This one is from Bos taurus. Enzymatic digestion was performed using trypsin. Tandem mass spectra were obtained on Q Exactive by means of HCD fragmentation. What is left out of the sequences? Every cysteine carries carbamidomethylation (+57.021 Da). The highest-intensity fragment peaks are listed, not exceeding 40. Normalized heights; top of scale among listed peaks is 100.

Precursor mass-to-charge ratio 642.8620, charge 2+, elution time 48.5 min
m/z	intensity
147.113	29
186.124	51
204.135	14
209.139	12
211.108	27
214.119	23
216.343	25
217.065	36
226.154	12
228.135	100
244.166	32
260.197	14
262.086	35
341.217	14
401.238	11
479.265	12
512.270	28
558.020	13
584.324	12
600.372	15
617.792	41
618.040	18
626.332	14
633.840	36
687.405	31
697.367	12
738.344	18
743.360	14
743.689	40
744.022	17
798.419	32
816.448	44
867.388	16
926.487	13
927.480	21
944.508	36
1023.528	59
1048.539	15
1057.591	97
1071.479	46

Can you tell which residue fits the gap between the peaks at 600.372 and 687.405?
The spacing comes out at 87.033. That corresponds to serine (S), residue mass 87.032.

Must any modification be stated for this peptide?
No modification to report.

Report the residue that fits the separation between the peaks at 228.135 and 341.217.
gap=113.082; residue=leucine or isoleucine (L/I); residue mass=113.084

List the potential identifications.
VQLQESGPSLVK
Reliability: confident
Competing matches: n/a

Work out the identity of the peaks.
147.113 y1 | 211.108 b2-NH3 | 228.135 b2 | 341.217 b3 | 584.324 y11-H2O 2+ | 600.372 y6 | 687.405 y7 | 816.448 y8 | 926.487 y9-H2O | 927.480 y9-NH3 | 944.508 y9 | 1057.591 y10

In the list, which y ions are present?
y1, y6, y7, y8, y9 and y10.

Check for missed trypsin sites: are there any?
No.

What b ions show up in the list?
b2 and b3.

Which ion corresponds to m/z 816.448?
m/z 816.448 is due to y8, that is, the last 8 residues (ESGPSLVK), charge 1+.